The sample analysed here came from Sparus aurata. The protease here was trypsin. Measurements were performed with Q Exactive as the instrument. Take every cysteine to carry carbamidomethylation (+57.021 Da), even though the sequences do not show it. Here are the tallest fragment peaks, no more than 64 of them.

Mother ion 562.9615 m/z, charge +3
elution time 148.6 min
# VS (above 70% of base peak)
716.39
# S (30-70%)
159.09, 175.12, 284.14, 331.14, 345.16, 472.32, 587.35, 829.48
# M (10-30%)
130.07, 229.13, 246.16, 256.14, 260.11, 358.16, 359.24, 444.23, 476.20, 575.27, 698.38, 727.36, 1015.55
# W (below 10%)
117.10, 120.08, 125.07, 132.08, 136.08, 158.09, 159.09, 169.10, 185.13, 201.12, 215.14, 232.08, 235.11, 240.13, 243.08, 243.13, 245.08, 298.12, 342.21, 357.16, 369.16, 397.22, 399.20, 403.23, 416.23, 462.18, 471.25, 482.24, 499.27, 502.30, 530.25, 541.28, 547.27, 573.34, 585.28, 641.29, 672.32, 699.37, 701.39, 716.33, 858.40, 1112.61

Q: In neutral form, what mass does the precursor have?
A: 1685.863 Da, i.e. (m/z − 1.00728) × 3.

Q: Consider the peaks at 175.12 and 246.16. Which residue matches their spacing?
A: The spacing comes out at 71.04. That corresponds to alanine (A), residue mass 71.04.

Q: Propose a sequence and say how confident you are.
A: VCALMPWIEDILAR
Match probability: 99%

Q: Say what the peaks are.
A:
m/z 158.09: y1-NH3
m/z 159.09: imm. W
m/z 175.12: y1
m/z 185.13: int AL
m/z 215.14: int IE-CO
m/z 229.13: y2-NH3
m/z 232.08: int CA
m/z 243.13: int IE
m/z 245.08: int ED
m/z 246.16: y2
m/z 256.14: int PW-CO
m/z 260.11: b2
m/z 284.14: int PW
m/z 331.14: b3
m/z 342.21: y3-NH3
m/z 345.16: int CAL
m/z 358.16: int IED
m/z 359.24: y3
m/z 397.22: int PWI
m/z 416.23: a4
m/z 444.23: b4
m/z 471.25: int IEDI
m/z 472.32: y4
m/z 476.20: int CALM
m/z 547.27: a5
m/z 575.27: b5
m/z 587.35: y5
m/z 641.29: int PWIED
m/z 672.32: b6
m/z 698.38: y6-H2O
m/z 699.37: y6-NH3
m/z 716.39: y6
m/z 829.48: y7
m/z 858.40: b7
m/z 1015.55: y8
m/z 1112.61: y9